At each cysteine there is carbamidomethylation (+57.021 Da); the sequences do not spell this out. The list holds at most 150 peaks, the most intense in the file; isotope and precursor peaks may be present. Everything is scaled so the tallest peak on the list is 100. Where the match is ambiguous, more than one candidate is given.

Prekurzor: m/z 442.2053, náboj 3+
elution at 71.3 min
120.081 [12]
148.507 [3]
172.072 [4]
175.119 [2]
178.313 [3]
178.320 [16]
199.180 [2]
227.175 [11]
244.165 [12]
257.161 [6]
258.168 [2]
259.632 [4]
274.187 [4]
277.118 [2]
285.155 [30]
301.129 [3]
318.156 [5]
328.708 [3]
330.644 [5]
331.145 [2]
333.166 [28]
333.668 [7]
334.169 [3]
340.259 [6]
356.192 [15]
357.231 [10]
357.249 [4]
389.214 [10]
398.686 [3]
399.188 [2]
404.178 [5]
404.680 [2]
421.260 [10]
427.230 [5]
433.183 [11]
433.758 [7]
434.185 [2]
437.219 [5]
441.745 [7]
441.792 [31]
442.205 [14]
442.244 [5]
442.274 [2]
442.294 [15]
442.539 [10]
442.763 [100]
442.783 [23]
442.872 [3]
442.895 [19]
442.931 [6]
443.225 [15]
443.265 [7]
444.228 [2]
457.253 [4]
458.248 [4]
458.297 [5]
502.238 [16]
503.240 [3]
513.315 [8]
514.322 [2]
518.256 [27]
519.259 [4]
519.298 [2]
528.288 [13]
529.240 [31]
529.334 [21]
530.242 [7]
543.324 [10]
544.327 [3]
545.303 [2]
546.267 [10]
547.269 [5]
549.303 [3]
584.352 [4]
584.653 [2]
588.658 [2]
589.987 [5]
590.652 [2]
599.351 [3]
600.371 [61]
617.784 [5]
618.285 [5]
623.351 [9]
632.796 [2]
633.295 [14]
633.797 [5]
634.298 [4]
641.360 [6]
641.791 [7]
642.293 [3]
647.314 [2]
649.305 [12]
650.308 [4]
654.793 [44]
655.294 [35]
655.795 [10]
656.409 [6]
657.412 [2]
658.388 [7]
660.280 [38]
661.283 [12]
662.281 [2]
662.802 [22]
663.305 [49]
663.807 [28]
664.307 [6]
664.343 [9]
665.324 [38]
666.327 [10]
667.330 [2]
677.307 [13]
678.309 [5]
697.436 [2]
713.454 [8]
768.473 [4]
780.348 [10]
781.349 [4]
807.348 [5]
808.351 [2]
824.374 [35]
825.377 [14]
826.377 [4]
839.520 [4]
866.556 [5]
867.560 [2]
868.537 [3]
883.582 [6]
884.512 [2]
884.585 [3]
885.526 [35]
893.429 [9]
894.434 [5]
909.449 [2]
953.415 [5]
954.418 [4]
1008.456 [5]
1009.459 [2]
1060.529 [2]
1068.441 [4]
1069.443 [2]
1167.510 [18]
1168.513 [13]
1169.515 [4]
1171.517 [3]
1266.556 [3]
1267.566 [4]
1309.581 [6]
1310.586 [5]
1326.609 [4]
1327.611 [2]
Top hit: HYDLMFEDVR
How sure: high, 99%
Mods: none; Monoisotopic mass: 1323.5918 Da; Error: +1.7 ppm; Explained intensity: 33%; Bond coverage: 9 of 9
Explained peaks:
y1 175.119
y2 274.187
y3 389.214
y4 518.256
y4++ 259.632
y5 665.324
y5++ 333.166
y6++ 398.686
y7 909.449
z2 258.168
z4 502.238
z6 780.348
z7 893.429
z8 1008.456
z9 1171.517
b2 301.129
b4 529.240
b5++ 330.644
b6 807.348
b6++ 404.178
c2 318.156
c3 433.183
c4 546.267
c5 677.307
c6 824.374
c7 953.415
c8 1068.441
c9 1167.510
y2-NH3 257.161
z6+H 781.349
z7+H 894.434
z8+H 1009.459
prec+++ 442.205
prec++ 662.802
int FE 277.118
F immonium 120.081
b5++ 13C 331.145
y5++ 13C 333.668
y5++ 13C2 334.169
y6++ 13C 399.188
b6++ 13C 404.680
c3 13C 434.185
z4 13C 503.240
y4 13C 519.259
b4 13C 530.242
c4 13C 547.269
y5 13C 666.327
y5 13C2 667.330
c5 13C 678.309
b6 13C 808.351
c6 13C 825.377
c6 13C2 826.377
c7 13C 954.418
c8 13C 1069.443
c9 13C 1168.513
c9 13C2 1169.515

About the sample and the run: The sample: organism: Homo sapiens; method: Orbitrap Fusion Lumos, trypsin digest, EThcD. Enzymatic digestion was performed using trypsin. Fragmentation: EThcD.